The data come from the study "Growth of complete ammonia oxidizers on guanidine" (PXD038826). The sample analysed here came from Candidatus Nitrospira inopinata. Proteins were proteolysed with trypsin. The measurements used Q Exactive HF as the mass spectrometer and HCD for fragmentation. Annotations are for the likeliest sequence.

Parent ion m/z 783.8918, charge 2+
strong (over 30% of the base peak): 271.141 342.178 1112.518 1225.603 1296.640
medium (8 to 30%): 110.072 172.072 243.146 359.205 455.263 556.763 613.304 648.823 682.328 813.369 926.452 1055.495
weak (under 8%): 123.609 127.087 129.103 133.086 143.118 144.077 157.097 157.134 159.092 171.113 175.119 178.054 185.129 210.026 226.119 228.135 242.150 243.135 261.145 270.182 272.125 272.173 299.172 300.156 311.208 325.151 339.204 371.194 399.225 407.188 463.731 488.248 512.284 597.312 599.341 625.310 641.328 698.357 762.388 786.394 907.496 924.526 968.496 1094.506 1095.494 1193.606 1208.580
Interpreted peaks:
175.119  y1 +R
272.173  y2 +P
359.205  y3 +S
488.248  y4 +E
625.310  y5 +H
682.328  y6 +G
813.369  y7 +M
407.188  y7++
926.452  y8 +L
463.731  y8++
1055.495  y9 +E
1112.518  y10 +G
556.763  y10++
1225.603  y11 +I
613.304  y11++
1296.640  y12 +A
648.823  y12++
698.357  y13++ +V
172.072  b2 +[+43.0058]-GA
271.141  b3 +V
342.178  b4 +A
455.263  b5 +I
512.284  b6 +G
641.328  b7 +E
1208.580  b12
1094.506  y10-H2O
1095.494  y10-NH3
144.077  a2
243.146  a3
143.118  internal AV-CO
157.134  internal AI-CO
171.113  internal AV
185.129  internal AI
242.150  internal AVA
243.135  internal EL
300.156  internal IGE
371.194  internal AIGE
110.072  imm H
Shortlist:
#1 [+43.0058]-GAVAIGELMGHESPR, probable, 85%
Mods: carbamylation on the N-terminus | Formula: C65H107N21O22S | Theoretical neutral mass: 1565.7620 Da | Precursor error: +4.5 ppm | Intensity explained: 89% | Protein's organism: Candidatus Nitrospira | Precursor neutral mass: 1565.769 Da | Residues whose order the peaks leave open: G1-A2